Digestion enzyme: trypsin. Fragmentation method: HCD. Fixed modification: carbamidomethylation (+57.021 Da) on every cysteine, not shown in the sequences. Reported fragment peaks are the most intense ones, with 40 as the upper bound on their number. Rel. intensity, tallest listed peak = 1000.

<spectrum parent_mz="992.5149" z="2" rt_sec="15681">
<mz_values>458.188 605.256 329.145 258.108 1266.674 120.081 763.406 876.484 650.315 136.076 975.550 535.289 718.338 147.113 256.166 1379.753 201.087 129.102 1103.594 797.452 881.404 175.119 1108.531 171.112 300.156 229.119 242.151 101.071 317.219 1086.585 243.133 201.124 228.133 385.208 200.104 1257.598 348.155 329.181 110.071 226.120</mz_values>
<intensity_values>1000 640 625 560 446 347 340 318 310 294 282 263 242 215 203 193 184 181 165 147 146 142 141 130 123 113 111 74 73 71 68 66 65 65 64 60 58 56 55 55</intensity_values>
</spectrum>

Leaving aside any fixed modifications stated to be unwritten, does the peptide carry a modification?
Modified: yes (carbamylation on the N-terminus).

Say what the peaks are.
imm Q at 101.071; imm F at 120.081; y1-H2O at 129.102; imm Y at 136.076; y1 at 147.113; VA internal at 171.112; AE internal at 201.087; ID-CO internal at 201.124; QV internal at 228.133; ID internal at 229.119; b2 at 258.108; VAE internal at 300.156; y3 at 317.219; b3 at 329.145; AEF internal at 348.155; b4 at 458.188; y5 at 535.289; b5 at 605.256; y6 at 650.315; b6 at 718.338; y7 at 763.406; y8 at 876.484; b7 at 881.404; y9 at 975.550; y10-NH3 at 1086.585; b9 at 1108.531; y11 at 1266.674; y12 at 1379.753

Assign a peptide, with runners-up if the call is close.
[+43.0058]-DVAEFLYQVLIDSMGLK
ID confidence: near certain, 99%

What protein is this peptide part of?
Signal recognition particle receptor subunit beta (SRPRB, Q9Y5M8), residues 154 to 170.

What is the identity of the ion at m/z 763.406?
The identity of the m/z 763.406 peak is y7: the last 7 residues (IDSMGLK), charge 1+.